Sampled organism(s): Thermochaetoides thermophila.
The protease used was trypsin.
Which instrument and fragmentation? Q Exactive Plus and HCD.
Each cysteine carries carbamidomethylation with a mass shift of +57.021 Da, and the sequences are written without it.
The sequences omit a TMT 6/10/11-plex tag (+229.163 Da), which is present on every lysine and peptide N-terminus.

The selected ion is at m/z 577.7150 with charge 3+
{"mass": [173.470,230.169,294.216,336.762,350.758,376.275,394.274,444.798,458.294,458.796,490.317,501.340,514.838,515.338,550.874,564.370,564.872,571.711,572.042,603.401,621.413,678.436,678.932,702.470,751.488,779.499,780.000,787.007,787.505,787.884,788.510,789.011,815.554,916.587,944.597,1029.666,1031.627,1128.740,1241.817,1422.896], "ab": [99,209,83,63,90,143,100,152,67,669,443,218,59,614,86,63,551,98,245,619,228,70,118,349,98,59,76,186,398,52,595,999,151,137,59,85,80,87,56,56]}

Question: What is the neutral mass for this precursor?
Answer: 1730.123 Da [(m/z − 1.00728) × 3].

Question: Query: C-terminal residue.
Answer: Lysine, written K.

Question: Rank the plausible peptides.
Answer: KLSEIVLNK, probability 99%

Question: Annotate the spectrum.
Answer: 376.275 y1 +K, 490.317 y2 +N, 603.401 y3 +L, 702.470 y4 +V, 815.554 y5 +I, 944.597 y6 +E, 1031.627 y7 +S, 294.216 b1^2 +K, 350.758 b2^2 +L, 394.274 b3^2 +S, 916.587 b4 +E, 458.796 b4^2, 1029.666 b5 +I, 515.338 b5^2, 1128.740 b6 +V, 564.872 b6^2, 1241.817 b7 +L, 621.413 b7^2, 678.436 b8^2 +N, 571.711 parent-H2O^3, 572.042 parent-NH3^3, 230.169 tag ion

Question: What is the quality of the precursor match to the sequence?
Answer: Computed m/z 577.7164, giving -2.5 ppm error.